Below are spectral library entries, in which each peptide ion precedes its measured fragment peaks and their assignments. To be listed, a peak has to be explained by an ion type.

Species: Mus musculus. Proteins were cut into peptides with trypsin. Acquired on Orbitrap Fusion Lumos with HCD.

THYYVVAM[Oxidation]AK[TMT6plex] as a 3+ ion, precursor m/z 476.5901
{136.08, 13} immonium Y
{211.12, 5} a2
{230.17, 21} intact tag
{239.11, 60} b2
{273.13, 4} internal HY-CO
{299.14, 14} internal YY-CO
{301.13, 8} internal HY
{327.13, 14} internal YY
{376.28, 60} y1
{384.17, 5} b3-H2O
{402.18, 73} b3
{426.20, 5} internal YYV
{429.30, 4} y2-H2O
{447.31, 100} y2
{464.19, 4} internal HYY
{530.35, 35} y3-CH4SO
{537.25, 10} a4
{563.26, 4} internal HYYV
{565.24, 43} b4
{594.35, 10} y3
{601.39, 35} y4-CH4SO
{636.31, 12} a5
{646.30, 5} b5-H2O
{664.31, 40} b5
{665.39, 8} y4
{700.45, 9} y5-CH4SO
{763.38, 12} b6
Match confidence: very strong, 99%

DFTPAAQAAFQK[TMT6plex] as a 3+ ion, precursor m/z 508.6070
{120.08, 66} immonium F
{141.10, 10} internal PA-CO
{169.10, 23} internal PA
{200.10, 10} internal AQ
{230.17, 21} intact tag
{235.11, 100} a2
{240.13, 18} internal PAA
{244.16, 6} y2-NH3++
{252.13, 6} internal TPA-H2O
{263.10, 20} b2
{270.15, 4} internal TPA
{271.14, 11} internal AAQ
{364.15, 6} b3
{368.19, 19} internal PAAQ
{376.28, 70} y1
{439.23, 11} internal PAAQA
{486.32, 6} y2-H2O
{487.31, 29} y2-NH3
{504.33, 64} y2
{510.27, 5} internal PAAQAA
{585.27, 6} b6-H2O
{651.40, 56} y3
{713.33, 7} b7-H2O
{722.44, 32} y4
{784.36, 4} b8-H2O
{793.48, 25} y5
{904.51, 5} y6-NH3
{921.53, 7} y6
{992.57, 6} y7
{1063.61, 4} y8
Match confidence: very strong, 99%

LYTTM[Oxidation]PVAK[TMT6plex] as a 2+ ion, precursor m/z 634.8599
{136.08, 9} immonium Y
{169.13, 3} internal PV-CO
{197.13, 2} internal PV
{230.17, 8} intact tag
{231.08, 2} internal TM[Oxidation]-H2O
{249.09, 3} internal TM[Oxidation]
{249.16, 15} a2
{277.15, 9} b2
{322.22, 4} y4++
{332.13, 3} internal TTM[Oxidation]-H2O
{344.16, 2} internal M[Oxidation]PV
{350.14, 1} internal TTM[Oxidation]
{360.19, 3} b3-H2O
{376.28, 17} y1
{378.20, 2} b3
{447.31, 33} y2
{461.24, 3} b4-H2O
{546.38, 11} y3
{602.86, 7} prec-CH4SO++
{643.43, 100} y4
{726.47, 11} y5-CH4SO
{790.47, 3} y5
{827.52, 6} y6-CH4SO
{928.57, 4} y7-CH4SO
Match confidence: very strong, 99%

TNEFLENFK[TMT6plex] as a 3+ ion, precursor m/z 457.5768
{120.08, 61} immonium F
{188.10, 3} a2
{198.09, 4} b2-H2O
{199.07, 9} b2-NH3
{216.10, 42} b2
{226.08, 8} internal NE-H2O
{230.17, 34} intact tag
{244.09, 9} internal NE
{249.12, 7} internal EF-CO
{277.12, 4} internal EF
{317.15, 3} a3
{327.13, 5} b3-H2O
{328.11, 13} b3-NH3
{345.14, 40} b3
{373.15, 3} internal NEF-H2O
{376.28, 100} y1
{391.16, 7} internal NEF
{464.21, 3} a4
{475.18, 4} b4-NH3
{492.21, 5} b4
{523.34, 26} y2
{620.36, 18} y3-NH3
{637.39, 10} y3
{749.40, 7} y4-NH3
Match confidence: very strong, 99%